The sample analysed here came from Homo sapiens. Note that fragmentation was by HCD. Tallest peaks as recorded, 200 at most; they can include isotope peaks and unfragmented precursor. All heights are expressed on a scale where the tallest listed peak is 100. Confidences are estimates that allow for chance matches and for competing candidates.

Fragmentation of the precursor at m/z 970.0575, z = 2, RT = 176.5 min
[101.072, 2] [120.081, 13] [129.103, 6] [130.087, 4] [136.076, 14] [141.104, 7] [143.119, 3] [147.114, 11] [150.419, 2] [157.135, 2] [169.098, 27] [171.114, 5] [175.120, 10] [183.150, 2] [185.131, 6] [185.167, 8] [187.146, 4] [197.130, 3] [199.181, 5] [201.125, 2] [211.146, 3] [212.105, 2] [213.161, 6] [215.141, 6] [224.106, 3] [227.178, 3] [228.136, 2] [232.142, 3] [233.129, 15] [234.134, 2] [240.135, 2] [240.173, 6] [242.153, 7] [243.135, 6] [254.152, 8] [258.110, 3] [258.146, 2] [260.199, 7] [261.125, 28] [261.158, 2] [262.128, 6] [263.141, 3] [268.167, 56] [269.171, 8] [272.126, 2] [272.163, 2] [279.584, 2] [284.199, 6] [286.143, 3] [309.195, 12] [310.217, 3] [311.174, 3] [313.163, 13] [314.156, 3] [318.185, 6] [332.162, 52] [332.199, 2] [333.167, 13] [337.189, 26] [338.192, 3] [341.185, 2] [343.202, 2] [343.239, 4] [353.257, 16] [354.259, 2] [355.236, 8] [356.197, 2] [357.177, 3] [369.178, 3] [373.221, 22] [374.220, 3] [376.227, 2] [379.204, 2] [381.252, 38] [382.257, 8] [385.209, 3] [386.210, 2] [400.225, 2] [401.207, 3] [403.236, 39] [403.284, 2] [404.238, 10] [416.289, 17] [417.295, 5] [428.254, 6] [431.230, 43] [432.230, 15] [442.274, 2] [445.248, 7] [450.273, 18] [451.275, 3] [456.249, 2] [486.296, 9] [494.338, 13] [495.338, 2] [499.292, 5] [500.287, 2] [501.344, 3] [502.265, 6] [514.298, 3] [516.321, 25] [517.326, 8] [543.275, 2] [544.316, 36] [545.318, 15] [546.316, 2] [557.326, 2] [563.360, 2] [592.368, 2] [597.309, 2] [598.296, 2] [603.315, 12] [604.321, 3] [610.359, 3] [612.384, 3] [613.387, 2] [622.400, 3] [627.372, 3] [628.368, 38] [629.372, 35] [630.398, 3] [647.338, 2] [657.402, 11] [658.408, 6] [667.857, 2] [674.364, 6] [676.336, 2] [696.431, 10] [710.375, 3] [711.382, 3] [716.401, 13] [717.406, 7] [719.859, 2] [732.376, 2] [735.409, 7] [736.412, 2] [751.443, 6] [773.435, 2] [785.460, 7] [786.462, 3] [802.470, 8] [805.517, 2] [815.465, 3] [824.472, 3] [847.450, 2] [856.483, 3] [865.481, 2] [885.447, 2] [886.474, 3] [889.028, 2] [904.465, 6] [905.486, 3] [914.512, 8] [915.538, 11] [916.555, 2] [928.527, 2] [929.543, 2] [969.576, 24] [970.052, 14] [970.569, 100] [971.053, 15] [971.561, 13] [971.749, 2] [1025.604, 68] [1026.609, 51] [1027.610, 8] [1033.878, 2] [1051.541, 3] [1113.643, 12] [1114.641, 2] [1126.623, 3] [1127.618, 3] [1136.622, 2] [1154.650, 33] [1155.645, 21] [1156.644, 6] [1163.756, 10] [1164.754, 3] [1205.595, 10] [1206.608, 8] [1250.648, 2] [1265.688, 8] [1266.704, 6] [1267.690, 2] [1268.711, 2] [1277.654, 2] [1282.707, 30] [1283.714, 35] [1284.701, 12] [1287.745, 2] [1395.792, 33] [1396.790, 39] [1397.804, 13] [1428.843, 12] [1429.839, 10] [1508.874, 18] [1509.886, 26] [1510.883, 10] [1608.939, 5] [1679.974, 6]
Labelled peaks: 175.120 = y1 +R, 373.221 = y3 +PT, 502.265 = y4 +E, 603.315 = y5 +T, 716.401 = y6 +L, 815.465 = y7 +V, 1025.604 = y9 +PL, 1154.650 = y10 +E, 1282.707 = y11 +Q, 1395.792 = y12 +I, 1508.874 = y13 +I, 261.125 = b2 +YP, 332.162 = b3 +A, 431.230 = b4 +V, 544.316 = b5 +I, 657.402 = b6 +I, 785.460 = b7 +Q, 914.512 = b8 +E, 356.197 = y3-NH3, 1265.688 = y11-NH3, 314.156 = b3-H2O, 233.129 = a2, 403.236 = a4, 516.321 = a5, 970.052 = p^2, 268.167 = int PAV, 284.199 = int AVI, 310.217 = int PLV, 355.236 = int IIQ, 381.252 = int PAVI, 494.338 = int PAVII, 622.400 = int PAVIIQ, 101.072 = imm Q, 136.076 = imm Y, 234.134 = a2 iso1, 262.128 = b2 iso1, 269.171 = int PAV iso1, 333.167 = b3 iso1, 382.257 = int PAVI iso1, 404.238 = a4 iso1, 432.230 = b4 iso1, 495.338 = int PAVII iso1, 517.326 = a5 iso1, 545.318 = b5 iso1, 604.321 = y5 iso1, 658.408 = b6 iso1, 717.406 = y6 iso1, 786.462 = b7 iso1, 1026.609 = y9 iso1, 1027.610 = y9 iso2, 1155.645 = y10 iso1, 1156.644 = y10 iso2, 1283.714 = y11 iso1, 1396.790 = y12 iso1, 1397.804 = y12 iso2, 1509.886 = y13 iso1, 1510.883 = y13 iso2
Proposed sequence: YPAVIIQEPLVLTEPTR [99%]
Modifications: none | Explained intensity: 54% | Backbone bonds with an ion: 13 of 16 | Source protein: Dimethylglycine dehydrogenase, mitochondrial (DMGDH, Q9UI17) | Location: 838-854 | Species: Homo sapiens | Precursor neutral mass: 1938.100 Da